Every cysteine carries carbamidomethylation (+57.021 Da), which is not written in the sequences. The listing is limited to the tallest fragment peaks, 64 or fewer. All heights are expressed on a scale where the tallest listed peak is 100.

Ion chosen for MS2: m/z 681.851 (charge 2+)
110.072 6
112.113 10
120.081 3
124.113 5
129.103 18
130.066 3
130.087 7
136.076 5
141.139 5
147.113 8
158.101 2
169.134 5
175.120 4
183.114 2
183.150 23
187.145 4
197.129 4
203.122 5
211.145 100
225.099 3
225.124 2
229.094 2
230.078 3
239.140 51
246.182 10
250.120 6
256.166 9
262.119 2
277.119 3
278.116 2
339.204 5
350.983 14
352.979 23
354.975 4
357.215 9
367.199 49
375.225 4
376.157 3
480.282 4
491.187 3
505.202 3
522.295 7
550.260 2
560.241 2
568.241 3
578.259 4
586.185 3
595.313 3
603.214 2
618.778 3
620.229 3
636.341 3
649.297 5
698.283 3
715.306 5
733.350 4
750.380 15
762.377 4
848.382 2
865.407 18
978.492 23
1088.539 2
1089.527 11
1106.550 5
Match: [+42.0106]-TLQLDNNFEVK
Probability: 99%
Modifications: acetylation on the N-terminus; Formula: C60H95N15O21; Explained intensity: 48%; Cleavages seen: 9 of 10; Source protein: Pre-mRNA-processing factor 19 (PRPF19, Q9UMS4); Location: 429-439; Protein's organism: Homo sapiens
Peaks accounted for: F immonium = 120.08 | y1-H2O = 129.10 | y1-NH3 = 130.09 | y1 = 147.11 | int NN = 229.09 | int DN = 230.08 | b2-H2O = 239.14 | y2 = 246.18 | int NF = 262.12 | int FE = 277.12 | a3 = 357.22 | b3-H2O = 367.20 | y3 = 375.23 | b4-H2O = 480.28 | int DNNF = 491.19 | int NNFE = 505.20 | y4 = 522.30 | b5-H2O = 595.31 | y5 = 636.34 | y6-NH3 = 733.35 | y6 = 750.38 | y7-NH3 = 848.38 | y7 = 865.41 | y8 = 978.49 | y9-H2O = 1088.54 | y9-NH3 = 1089.53 | y9 = 1106.55

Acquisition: Sample origin: Homo sapiens. Proteins were subjected to digestion with trypsin. Tandem mass spectra were obtained by HCD.